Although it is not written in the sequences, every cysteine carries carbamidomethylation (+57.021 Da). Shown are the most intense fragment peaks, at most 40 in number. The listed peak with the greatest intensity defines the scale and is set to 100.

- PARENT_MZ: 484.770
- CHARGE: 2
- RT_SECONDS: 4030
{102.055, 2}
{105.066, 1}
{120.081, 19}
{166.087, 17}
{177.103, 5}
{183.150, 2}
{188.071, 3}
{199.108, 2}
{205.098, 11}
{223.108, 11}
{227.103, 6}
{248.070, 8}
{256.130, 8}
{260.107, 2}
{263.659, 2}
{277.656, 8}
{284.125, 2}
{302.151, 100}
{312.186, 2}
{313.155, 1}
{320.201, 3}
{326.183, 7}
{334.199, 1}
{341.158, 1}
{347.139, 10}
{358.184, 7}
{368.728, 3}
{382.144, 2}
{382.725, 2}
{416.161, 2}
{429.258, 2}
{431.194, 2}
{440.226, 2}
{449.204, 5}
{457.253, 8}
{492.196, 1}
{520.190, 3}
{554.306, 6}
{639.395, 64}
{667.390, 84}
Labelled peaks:
205.098  y1
277.656  b5²⁺
302.151  y2
334.199  b6²⁺
341.158  b3-NH3
358.184  b3
382.725  b7²⁺
429.258  a4
440.226  b4-NH3
457.253  b4
554.306  b5
639.395  a6
667.390  b6
Match: SNRVPIPW
Conf.: almost certain, 99%
Formula: C45H69N13O11
Share of listed intensity explained: 69%
Peptide ends: one end was not made by the enzyme

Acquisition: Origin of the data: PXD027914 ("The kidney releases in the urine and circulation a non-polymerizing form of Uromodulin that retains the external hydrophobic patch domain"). The sample was taken from Homo sapiens. Experimental condition: method: Orbitrap Fusion Lumos, chymotrypsin digest, EThcD. Proteins were digested with chymotrypsin. The data were collected using HCD fragmentation.